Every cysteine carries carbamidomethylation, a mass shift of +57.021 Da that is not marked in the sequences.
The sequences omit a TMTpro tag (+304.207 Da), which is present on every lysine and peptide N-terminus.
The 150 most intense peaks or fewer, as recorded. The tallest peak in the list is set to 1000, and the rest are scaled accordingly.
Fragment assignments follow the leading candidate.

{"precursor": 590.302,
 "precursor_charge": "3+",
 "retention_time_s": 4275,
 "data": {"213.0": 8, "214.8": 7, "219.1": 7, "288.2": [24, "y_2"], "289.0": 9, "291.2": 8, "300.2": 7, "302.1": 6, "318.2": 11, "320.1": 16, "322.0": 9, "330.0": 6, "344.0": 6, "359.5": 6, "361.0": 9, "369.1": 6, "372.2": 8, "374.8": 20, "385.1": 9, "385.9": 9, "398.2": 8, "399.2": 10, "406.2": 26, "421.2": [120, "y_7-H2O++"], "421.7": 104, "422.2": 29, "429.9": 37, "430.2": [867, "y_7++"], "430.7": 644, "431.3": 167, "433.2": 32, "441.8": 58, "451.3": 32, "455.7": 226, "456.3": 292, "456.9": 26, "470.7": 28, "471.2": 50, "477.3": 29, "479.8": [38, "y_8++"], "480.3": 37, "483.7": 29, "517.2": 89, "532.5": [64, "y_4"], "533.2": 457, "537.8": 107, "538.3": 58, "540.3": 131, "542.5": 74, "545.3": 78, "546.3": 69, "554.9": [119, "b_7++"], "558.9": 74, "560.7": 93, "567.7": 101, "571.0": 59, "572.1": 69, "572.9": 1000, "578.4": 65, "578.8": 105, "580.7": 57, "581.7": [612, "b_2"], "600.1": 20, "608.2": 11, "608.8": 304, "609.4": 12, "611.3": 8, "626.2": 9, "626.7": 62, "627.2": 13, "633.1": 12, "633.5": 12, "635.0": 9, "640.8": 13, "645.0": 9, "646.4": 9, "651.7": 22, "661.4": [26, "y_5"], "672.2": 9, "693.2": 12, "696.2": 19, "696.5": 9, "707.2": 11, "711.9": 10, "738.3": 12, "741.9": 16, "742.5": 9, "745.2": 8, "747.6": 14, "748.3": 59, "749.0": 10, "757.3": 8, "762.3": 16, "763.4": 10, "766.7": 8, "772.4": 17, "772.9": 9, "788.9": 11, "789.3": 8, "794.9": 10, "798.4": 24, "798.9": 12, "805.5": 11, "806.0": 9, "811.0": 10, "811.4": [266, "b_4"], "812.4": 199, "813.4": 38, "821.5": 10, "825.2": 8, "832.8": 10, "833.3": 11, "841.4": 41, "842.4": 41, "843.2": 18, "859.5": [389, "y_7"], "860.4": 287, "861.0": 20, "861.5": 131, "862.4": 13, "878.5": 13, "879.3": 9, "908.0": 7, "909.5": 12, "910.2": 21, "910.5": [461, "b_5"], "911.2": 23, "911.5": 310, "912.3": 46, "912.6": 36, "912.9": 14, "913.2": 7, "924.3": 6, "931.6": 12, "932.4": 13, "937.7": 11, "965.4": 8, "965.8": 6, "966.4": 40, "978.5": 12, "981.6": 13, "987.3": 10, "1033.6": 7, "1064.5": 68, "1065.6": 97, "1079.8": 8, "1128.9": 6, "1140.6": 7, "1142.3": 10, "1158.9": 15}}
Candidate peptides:
  YLDDVPTEDEIR [firm]
Modified residues: only the fixed ones
Calculated monoisotopic mass: 1767.8851 Da
Share of listed intensity explained: 29%
Bond coverage: 6 of 11
Source protein: Arsenate reductase (KY5_2204, A0A291Q6I9)
Protein positions: 31-42

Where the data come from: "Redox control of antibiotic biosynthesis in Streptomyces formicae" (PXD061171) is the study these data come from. The sample derives from Streptomyces formicae. The sample: material: whole-cell biomass; medium: SFM agar; time: 5 days growth. The protein sample was treated with trypsin for digestion. Setup: Orbitrap Eclipse, CID. Fragment tolerance: 0.5 m/z.